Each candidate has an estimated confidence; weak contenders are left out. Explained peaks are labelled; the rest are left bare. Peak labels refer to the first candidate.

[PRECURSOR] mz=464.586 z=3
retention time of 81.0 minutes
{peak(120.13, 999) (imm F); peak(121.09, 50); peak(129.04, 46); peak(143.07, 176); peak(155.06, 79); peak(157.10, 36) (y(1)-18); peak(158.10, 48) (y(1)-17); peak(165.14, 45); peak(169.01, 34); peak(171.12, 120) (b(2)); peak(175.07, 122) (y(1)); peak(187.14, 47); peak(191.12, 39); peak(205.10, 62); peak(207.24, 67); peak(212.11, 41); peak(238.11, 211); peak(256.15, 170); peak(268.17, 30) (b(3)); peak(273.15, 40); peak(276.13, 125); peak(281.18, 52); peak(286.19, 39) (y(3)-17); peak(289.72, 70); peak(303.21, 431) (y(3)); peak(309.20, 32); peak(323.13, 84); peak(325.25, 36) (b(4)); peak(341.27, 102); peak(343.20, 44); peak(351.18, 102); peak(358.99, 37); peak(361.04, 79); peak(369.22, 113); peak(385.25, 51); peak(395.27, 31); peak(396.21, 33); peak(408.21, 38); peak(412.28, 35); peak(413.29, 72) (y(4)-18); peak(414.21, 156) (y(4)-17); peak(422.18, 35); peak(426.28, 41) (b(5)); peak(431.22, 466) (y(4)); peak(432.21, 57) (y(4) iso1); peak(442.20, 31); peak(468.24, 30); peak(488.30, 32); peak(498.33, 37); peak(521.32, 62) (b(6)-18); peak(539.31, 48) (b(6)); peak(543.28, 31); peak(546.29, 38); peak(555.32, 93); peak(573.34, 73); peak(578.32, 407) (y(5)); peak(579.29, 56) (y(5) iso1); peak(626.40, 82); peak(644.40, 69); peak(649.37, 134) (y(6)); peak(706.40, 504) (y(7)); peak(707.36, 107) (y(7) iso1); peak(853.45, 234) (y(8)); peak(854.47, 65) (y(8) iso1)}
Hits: {"VAPGTIFGAFQGAR": "almost certain"}
Elemental formula: C64H98N18O17
Monoisotopic mass: 1390.7357 Da
Share of listed intensity explained: 61%
Backbone bonds with an ion: 11 of 13
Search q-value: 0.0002

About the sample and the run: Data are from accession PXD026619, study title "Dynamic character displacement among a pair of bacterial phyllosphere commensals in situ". The study covers Rhizobium sp. Leaf68 and Sphingomonas sp. Leaf257. Digestion enzyme: trypsin. The fragmentation method was HCD, and the measurements were made on Orbitrap Fusion. Expect fragment mass errors of up to 0.5 m/z.